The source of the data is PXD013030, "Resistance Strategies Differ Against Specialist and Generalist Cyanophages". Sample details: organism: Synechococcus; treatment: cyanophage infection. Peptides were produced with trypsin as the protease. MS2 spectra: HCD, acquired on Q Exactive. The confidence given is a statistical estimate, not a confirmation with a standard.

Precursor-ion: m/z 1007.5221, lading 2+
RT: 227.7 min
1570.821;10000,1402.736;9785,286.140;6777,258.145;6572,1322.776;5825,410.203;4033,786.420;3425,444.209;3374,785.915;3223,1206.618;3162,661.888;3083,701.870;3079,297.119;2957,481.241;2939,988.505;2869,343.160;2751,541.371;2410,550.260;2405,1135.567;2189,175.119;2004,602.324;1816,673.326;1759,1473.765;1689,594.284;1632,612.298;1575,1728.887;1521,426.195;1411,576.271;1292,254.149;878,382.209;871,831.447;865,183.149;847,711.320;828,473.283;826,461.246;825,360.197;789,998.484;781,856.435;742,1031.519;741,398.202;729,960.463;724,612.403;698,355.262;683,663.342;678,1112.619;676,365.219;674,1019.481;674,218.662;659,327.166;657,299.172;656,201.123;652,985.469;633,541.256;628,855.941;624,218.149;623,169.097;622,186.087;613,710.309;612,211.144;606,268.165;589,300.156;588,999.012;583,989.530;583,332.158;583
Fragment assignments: 169.10 int. PA, 175.12 y_1, 186.09 int. AN, 258.15 a_2, 268.17 int. APV, 286.14 b_2, 299.17 int. LAN, 300.16 int. EAV, 327.17 int. GTPA, 343.16 b_3, 360.20 y_3, 365.22 int. PAPV, 426.20 b_4-H2O, 444.21 b_4, 473.28 y_4, 541.26 b_5, 594.28 b_6-H2O, 602.32 y_5, 612.30 b_6, 701.87 y_13²⁺, 785.92 y_15²⁺, 786.42 y_15²⁺ iso1, 855.94 y_17-H2O²⁺, 856.44 y_17-NH3²⁺, 988.51 y_9, 1135.57 y_10, 1206.62 y_11, 1402.74 y_13, 1473.77 y_14, 1570.82 y_15, 1728.89 y_17
ID: (cam)-DLGTPAPVAFSEAVELANR [30%]; or D(cam)LGTPAPVAFSEAVELANR [5%]
The doubt is over which residue is modified.
Precursor neutral mass: 2013.030 Da